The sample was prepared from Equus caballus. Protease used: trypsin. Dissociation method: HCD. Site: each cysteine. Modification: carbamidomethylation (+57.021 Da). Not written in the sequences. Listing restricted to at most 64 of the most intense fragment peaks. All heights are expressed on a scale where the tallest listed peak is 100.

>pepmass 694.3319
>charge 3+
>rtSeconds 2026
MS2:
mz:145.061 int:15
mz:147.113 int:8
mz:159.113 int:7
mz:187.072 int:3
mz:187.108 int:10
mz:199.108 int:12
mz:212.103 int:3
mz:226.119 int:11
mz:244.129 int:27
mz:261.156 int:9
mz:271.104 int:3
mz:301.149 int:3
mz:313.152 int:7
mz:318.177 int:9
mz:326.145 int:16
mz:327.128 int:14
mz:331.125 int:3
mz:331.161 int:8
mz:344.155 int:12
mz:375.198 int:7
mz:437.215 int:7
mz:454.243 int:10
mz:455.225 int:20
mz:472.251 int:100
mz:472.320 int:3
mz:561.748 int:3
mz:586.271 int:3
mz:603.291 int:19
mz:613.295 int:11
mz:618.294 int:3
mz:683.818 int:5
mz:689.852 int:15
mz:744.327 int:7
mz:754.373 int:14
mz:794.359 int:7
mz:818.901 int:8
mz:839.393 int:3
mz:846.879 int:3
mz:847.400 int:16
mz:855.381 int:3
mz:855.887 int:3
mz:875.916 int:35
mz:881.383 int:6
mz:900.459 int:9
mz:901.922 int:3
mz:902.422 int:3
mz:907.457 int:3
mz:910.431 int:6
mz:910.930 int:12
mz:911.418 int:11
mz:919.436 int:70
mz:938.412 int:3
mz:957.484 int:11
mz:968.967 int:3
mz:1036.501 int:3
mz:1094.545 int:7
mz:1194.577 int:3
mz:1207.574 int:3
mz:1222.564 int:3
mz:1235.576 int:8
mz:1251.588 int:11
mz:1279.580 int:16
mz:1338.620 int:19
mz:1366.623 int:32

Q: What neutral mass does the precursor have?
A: From (m/z − 1.00728) × 3 we get 2079.974 Da.

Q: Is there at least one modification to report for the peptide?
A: None to report.

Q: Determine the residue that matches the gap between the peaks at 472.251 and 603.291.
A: A residue mass of 131.040, that of methionine (M), matches the observed gap of 131.040.

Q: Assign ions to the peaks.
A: 147.113 y(1) +K, 261.156 y(2) +N, 318.177 y(3) +G, 375.198 y(4) +G, 472.251 y(5) +P, 603.291 y(6) +M, 900.459 y(9) +PSL, 957.484 y(10) +G, 1094.545 y(11) +H, 689.852 y(14)²⁺ +GAR, 754.373 y(15)²⁺ +E, 818.901 y(16)²⁺ +E, 847.400 y(17)²⁺ +G, 875.916 y(18)²⁺ +G, 919.436 y(19)²⁺ +S, 613.295 y(19)³⁺, 968.967 y(20)²⁺ +V, 145.061 b(2) +SG, 244.129 b(3) +V, 331.161 b(4) +S, 301.149 y(3)-NH3, 455.225 y(5)-NH3, 910.431 y(19)-H2O²⁺, 226.119 b(3)-H2O, 313.152 b(4)-H2O, 901.922 b(20)-H2O²⁺, 159.113 internal VS-CO, 187.072 internal GE, 187.108 internal VS, 212.103 internal PGG, 326.145 internal PGGN, 331.125 internal SGGE, 902.422 b(20)-H2O²⁺ M+1, 910.930 y(19)-H2O²⁺ M+1

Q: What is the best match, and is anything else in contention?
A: SGVSGGEEGARHGPSLMPGGNK (high, 99%)